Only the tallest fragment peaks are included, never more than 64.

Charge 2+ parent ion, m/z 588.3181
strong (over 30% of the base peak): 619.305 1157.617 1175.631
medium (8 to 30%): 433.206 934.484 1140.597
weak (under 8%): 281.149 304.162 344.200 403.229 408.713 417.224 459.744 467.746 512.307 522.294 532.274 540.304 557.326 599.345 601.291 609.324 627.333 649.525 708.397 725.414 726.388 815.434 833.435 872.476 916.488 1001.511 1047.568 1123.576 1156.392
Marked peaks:
* 403.229 = y3
* 532.274 = y4
* 619.305 = y5
* 833.435 = y6
* 417.224 = y6²⁺
* 934.484 = y7
* 467.746 = y7²⁺
* 557.326 = b4
* 1001.511 = b8
* 601.291 = y5-H2O
* 815.434 = y6-H2O
* 408.713 = y6-NH3²⁺
* 540.304 = b4-NH3
* 627.333 = b5-NH3
* 1175.631 = precursor
Sequence: LQTK(hib)SELDR
How sure: favoured
Runners-up: QLTK(hib)SELDR - outside chance
These differ by one swap of neighbours.

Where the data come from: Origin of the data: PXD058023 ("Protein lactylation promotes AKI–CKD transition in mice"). The sample under study is from Mus musculus. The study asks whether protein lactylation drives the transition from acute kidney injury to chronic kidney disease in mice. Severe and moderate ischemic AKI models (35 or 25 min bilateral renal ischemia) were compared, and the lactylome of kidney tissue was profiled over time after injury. Recorded for this sample: material: kidney. Digestion protease: trypsin. The instrument was timsTOF Pro. The peak lists were processed by MaxQuant, which moves fragments of known charge to their 1+ m/z.